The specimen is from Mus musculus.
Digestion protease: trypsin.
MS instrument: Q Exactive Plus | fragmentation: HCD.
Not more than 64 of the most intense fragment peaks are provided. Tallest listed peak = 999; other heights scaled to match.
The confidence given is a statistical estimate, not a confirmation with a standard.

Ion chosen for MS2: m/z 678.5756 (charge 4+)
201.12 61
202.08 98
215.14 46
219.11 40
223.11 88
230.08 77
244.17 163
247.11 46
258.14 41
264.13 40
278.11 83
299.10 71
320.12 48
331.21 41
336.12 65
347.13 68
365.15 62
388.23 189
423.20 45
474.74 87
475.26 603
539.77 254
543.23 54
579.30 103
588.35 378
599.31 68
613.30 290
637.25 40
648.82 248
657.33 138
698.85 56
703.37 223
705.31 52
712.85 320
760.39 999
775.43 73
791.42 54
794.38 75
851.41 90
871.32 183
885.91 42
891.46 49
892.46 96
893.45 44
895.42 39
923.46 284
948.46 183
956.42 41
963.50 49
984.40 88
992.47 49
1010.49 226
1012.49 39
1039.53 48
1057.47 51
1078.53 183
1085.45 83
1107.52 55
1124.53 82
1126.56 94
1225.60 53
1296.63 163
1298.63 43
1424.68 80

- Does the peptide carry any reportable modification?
  The answer is yes: deamidation on N1.

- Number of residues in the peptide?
  Residue count: 25.

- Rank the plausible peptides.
  1) N[Deamidated]GLHRPVSTDFAQYNSYGDISGGVR [0.95]

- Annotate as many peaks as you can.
  y3 331.21
y4 388.23
y5 475.26
y6 588.35
y7 703.37
y8 760.39
y9 923.46
y10 1010.49
y11 1124.53
y24^2 1298.63
b4 423.20
b5 579.30
b7 775.43
b9 963.50
b10 1078.53
b10^2 539.77
b11 1225.60
b11^2 613.30
b12 1296.63
b12^2 648.82
b13 1424.68
b13^2 712.85
b14^2 794.38
b15^2 851.41
b16-H2O^2 885.91
a3 258.14
IS internal 201.12
NS internal 202.08
FA internal 219.11
YN internal 278.11
YGD internal 336.12
YNS-H2O internal 347.13
YNS internal 365.15

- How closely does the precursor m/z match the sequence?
  By calculation the m/z is 678.5757, which means an error of -0.1 ppm.

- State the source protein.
  Actin-binding LIM protein 1 (Ablim1, Q8K4G5), residues 745 to 769.

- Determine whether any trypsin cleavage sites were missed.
  No.